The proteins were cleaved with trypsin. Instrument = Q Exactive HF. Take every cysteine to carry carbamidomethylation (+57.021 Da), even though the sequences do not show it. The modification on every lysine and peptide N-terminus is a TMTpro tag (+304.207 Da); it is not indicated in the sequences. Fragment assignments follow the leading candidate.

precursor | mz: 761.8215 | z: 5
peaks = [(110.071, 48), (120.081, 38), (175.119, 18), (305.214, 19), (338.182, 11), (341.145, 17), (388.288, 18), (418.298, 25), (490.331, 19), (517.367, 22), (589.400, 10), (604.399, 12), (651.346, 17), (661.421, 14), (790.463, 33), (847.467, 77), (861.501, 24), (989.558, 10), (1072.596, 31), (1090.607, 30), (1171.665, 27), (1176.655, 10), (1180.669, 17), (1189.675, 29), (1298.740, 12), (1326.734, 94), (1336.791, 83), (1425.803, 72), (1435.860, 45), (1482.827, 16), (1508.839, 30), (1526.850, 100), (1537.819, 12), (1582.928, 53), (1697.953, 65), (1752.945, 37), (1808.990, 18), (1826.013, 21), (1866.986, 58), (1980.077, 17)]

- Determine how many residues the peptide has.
  29 amino acid residues.

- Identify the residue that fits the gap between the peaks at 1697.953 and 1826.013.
  For a gap of 128.060, the match is glutamine (Q), with residue mass 128.059.

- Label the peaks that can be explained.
  * 175.119 = y1 +R
* 651.346 = y5
* 847.467 = y7 +PV
* 1336.791 = y9 +GK
* 1435.860 = y10 +V
* 1582.928 = y11 +F
* 1697.953 = y12 +D
* 1826.013 = y13 +Q
* 418.298 = b1 +I
* 517.367 = b2 +V
* 604.399 = b3 +S
* 661.421 = b4 +G
* 790.463 = b5 +E
* 861.501 = b6 +A
* 989.558 = b7 +Q
* 1090.607 = b8 +T
* 1189.675 = b9 +V
* 1326.734 = b10 +H
* 1425.803 = b11 +V
* 1526.850 = b12 +T
* 1752.945 = b14 +PE
* 1866.986 = b15 +N
* 1980.077 = b16 +L
* 1808.990 = y13-17
* 1072.596 = b8-18
* 1171.665 = b9-18
* 1508.839 = b12-18
* 1298.740 = a10
* 338.182 = internal-TVH
* 341.145 = internal-PEN
* 490.331 = internal-GK
* 589.400 = internal-VGK
* 110.071 = immonium H
* 120.081 = immonium F
* 305.214 = cleaved tag

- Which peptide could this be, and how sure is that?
  IVSGEAQTVHVTPENLQDFVGKPVFTVER (very strong)

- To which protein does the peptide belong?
  Lon protease homolog, mitochondrial (Lonp1, Q924S5), residues 717 to 745.

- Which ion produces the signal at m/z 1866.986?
  Ion: b15. m/z: 1866.986. Corresponds to the first 15 residues (IVSGEAQTVHVTPEN), charge 1+.

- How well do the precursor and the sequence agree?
  We calculate m/z 761.8214, so the error is +0.1 ppm.

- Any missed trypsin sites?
  There are none.